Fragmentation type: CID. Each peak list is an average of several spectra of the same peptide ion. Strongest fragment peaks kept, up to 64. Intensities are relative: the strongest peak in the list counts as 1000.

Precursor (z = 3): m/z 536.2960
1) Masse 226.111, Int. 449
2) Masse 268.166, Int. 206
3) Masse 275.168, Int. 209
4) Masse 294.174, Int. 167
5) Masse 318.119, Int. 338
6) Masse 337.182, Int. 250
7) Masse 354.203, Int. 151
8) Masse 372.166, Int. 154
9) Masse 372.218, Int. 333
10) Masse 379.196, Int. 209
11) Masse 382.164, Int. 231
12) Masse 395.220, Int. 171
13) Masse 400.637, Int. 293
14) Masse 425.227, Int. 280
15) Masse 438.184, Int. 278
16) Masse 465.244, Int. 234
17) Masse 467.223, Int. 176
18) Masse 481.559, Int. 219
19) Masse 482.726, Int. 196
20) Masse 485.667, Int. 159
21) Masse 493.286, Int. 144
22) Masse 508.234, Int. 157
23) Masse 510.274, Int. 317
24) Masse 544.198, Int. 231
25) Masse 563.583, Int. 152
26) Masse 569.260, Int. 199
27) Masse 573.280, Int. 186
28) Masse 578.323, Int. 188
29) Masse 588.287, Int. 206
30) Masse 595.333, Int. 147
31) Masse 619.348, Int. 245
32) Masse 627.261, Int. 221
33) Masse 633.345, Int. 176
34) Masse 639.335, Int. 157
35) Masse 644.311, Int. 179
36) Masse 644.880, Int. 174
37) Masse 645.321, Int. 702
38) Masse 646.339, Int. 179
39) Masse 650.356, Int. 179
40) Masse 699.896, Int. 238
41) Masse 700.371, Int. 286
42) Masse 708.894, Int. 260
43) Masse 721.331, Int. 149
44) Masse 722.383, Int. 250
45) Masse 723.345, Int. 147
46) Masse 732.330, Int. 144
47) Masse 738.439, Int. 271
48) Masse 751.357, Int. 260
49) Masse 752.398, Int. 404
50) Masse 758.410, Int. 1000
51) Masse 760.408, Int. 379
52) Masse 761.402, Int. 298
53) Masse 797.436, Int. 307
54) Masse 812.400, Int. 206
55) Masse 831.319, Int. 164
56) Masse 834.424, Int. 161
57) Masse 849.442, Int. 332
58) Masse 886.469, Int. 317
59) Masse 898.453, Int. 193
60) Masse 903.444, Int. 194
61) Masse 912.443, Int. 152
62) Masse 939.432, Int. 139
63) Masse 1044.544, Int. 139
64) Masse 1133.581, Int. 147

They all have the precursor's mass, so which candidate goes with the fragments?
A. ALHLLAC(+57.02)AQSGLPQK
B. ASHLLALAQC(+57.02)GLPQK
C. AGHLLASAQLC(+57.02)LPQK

Option C.

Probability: 99%
Fragment ions:
| m/z | ion |
|---|---|
| 758.410 | y6 |
| 645.321 | y5 |
| 372.218 | y3 |
| 849.442 | b9 |
| 886.469 | y7 |
| 425.227 | b9++ |
| 275.168 | y2 |
| 379.196 | b4 |
| 650.356 | b7 |
| 354.203 | y3-H2O |
| 1044.544 | y9 |